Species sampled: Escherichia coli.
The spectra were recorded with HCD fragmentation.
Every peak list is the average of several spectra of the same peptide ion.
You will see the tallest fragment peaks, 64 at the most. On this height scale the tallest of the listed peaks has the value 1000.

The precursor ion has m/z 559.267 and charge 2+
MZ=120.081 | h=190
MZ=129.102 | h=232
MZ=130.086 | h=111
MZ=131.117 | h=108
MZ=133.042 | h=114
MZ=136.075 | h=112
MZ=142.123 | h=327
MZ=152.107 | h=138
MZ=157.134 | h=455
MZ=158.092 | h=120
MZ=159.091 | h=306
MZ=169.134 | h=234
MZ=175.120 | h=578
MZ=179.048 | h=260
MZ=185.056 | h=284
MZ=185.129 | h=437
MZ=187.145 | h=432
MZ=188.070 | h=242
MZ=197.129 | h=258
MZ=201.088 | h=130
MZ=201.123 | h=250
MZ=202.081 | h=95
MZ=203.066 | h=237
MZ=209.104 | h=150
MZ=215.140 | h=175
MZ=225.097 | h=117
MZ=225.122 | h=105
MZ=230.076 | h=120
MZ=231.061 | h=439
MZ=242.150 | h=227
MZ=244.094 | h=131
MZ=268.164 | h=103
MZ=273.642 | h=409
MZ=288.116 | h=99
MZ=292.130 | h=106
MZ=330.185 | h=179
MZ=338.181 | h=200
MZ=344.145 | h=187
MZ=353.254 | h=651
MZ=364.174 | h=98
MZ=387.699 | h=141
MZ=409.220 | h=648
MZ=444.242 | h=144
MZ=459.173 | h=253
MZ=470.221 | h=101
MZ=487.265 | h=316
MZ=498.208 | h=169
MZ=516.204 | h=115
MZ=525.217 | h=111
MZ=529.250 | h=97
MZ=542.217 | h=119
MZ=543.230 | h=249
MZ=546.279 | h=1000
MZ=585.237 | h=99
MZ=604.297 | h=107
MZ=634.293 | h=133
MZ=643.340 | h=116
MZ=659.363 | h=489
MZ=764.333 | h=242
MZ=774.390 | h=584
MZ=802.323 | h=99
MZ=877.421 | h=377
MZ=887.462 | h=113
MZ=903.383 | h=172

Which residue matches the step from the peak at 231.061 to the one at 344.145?
The gap comes to 113.084. The residue that fits is leucine or isoleucine (L/I), residue mass 113.084.

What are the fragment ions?
Y immonium at 136.075, y1-NH3 at 158.092, y1 at 175.120, a2 at 203.066, b2 at 231.061, y4++ at 273.642, y5++ at 330.185, y2 at 338.181, b3 at 344.145, y6++ at 387.699, y3 at 409.220, y7++ at 444.242, b4 at 459.173, y4-NH3 at 529.250, y4 at 546.279, y5 at 659.363, y6 at 774.390

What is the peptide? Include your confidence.
DDLDIHAYR, high, 99%

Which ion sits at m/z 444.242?
It is y7++ at m/z 444.242: the last 7 residues (LDIHAYR), charge 2+.

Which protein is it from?
Chain length determinant protein (wzzB, P76372), residues 271 to 279.

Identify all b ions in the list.
b2, b3 and b4.

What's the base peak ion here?
m/z 546.279 represents y4, namely the last 4 residues (HAYR), charge 1+.